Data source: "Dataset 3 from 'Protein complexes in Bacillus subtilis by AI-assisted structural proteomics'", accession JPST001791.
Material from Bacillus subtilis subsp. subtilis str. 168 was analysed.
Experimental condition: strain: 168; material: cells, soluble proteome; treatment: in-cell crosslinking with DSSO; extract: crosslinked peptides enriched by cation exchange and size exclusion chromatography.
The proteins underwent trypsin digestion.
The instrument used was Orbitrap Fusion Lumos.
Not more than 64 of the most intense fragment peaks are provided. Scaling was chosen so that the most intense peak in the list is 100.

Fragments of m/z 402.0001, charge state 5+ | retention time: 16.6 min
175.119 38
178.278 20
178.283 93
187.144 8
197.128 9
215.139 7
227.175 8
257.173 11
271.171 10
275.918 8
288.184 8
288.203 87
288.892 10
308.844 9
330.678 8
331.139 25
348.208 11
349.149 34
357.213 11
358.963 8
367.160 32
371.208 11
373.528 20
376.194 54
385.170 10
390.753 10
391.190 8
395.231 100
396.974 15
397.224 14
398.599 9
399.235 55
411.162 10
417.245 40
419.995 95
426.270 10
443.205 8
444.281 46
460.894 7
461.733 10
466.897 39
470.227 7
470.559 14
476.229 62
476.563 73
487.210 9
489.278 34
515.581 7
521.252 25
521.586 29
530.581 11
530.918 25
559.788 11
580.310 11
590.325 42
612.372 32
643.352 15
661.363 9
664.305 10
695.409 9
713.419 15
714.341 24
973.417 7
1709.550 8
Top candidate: GSEHPHEAQKPEVYELR
Confidence: 90%
Elemental formula: C87H132N26O29; Theoretical neutral mass: 2004.9654 Da; Matched intensity: 29%; Bond coverage: 7 of 16; Taxon: Bacillus subtilis; Precursor neutral mass: 2004.964 Da
Marked peaks: 175.119 -> y1 +R, 288.203 -> y2 +L, 417.245 -> y3 +E, 580.310 -> y4 +Y, 411.162 -> b4, 973.417 -> b9, 487.210 -> b9(2+), 664.305 -> b12(2+) +KPE, 443.205 -> b12(3+), 476.229 -> b13(3+) +V, 530.581 -> b14(3+) +Y, 399.235 -> y3-H2O, 661.363 -> y5-H2O, 398.599 -> prec-NH3(5+), 476.563 -> b13(3+)+i